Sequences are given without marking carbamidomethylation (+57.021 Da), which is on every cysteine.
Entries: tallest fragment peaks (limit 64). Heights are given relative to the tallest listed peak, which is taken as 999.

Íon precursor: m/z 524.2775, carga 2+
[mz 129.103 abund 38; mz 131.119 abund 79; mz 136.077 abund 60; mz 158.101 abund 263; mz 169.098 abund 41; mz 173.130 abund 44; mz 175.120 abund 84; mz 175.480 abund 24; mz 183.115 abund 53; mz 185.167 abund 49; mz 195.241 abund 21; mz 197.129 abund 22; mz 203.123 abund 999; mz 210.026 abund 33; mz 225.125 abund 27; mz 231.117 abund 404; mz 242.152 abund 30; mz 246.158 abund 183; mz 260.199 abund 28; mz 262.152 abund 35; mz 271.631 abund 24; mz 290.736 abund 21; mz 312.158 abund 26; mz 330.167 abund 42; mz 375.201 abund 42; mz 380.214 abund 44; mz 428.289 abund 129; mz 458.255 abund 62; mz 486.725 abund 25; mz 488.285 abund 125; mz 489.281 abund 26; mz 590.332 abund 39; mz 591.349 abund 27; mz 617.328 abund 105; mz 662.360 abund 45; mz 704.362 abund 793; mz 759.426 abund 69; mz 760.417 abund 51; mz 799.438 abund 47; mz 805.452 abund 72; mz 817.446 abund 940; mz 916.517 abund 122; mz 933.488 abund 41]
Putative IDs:
  MVISEIEAR: 0.99
Modifications: none; Formula: C44H78N12O15S; Calculated mass: 1046.5430 Da; Precursor error: -2.5 ppm; Cleavages seen: 8 of 8; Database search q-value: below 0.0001; Protein: Conserved oligomeric Golgi complex subunit 3 (LOC113496363, A0A7E5VSN1); Taxon: Trichoplusia ni; Observed mass: 1046.540 Da; Residues the ladder does not order: none
Peak annotations: y1 = 175.120; a2 = 203.123; b2 = 231.117; y2 = 246.158; ISE-H2O internal = 312.158; ISE internal = 330.167; y3 = 375.201; y4 = 488.285; y5 = 617.328; y6 = 704.362; y7-H2O = 799.438; y7 = 817.446; y8 = 916.517

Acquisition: Organism of origin: Trichoplusia ni. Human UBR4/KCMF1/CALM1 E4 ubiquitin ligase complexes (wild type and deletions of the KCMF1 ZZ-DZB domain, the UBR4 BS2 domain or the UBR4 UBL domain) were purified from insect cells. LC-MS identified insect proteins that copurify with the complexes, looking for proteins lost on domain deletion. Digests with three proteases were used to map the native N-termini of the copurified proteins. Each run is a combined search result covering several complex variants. Peptides were generated by digestion with trypsin. The instrument in this experiment was Orbitrap Exploris 480; ions were fragmented by HCD.